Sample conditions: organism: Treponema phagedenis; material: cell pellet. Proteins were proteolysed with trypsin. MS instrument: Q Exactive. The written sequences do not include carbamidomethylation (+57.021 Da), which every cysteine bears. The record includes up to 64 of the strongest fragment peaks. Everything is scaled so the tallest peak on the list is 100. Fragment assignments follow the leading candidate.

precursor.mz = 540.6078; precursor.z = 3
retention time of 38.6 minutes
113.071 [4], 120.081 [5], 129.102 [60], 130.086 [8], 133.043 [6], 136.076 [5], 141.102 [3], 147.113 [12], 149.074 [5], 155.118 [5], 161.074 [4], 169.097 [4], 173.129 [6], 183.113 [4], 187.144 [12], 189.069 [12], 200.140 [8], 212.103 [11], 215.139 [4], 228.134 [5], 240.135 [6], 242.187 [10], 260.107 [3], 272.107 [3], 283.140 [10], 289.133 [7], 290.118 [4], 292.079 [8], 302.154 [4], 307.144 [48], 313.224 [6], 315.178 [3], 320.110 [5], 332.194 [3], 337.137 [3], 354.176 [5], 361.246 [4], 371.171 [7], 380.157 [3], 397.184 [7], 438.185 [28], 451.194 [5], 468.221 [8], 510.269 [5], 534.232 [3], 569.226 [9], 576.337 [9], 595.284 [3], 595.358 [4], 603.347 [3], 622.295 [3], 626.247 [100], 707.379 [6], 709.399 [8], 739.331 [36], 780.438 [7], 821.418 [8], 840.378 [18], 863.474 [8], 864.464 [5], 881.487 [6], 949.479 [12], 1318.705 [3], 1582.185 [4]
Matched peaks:
147.113: y1
307.144: y2
438.185: y3
569.226: y4
626.247: y5
739.331: y6
840.378: y7
242.187: b2
313.224: b3
595.358: b6
709.399: b7
780.438: b8
881.487: b9
129.102: y1-H2O
130.086: y1-NH3
289.133: y2-H2O
290.118: y2-NH3
863.474: b9-H2O
864.464: b9-NH3
141.102: int AP-CO
161.074: int GM-CO
169.097: int AP
187.144: int TI-CO
189.069: int GM
200.140: int KA
212.103: int PN
215.139: int TI
283.140: int APN
292.079: int MC
302.154: int IGM
320.110: int GMM
354.176: int APNA
371.171: int NANA
397.184: int PNAN
468.221: int PNANA
133.043: imm C(cam)
Peptide: LKAPNANATIGMMCK, firm
Formula: C67H118N20O20S3
Error: +1.4 ppm
Matched intensity: 80%
Backbone bonds with an ion: 11 of 14
From protein: Aminotransferase class I/II-fold pyridoxal phosphate-dependent enzyme (FUT82_11420, A0A0B7GXY0)
Protein positions: 45-59
Order not fixed by the main ion series: L1-K2, P4-A6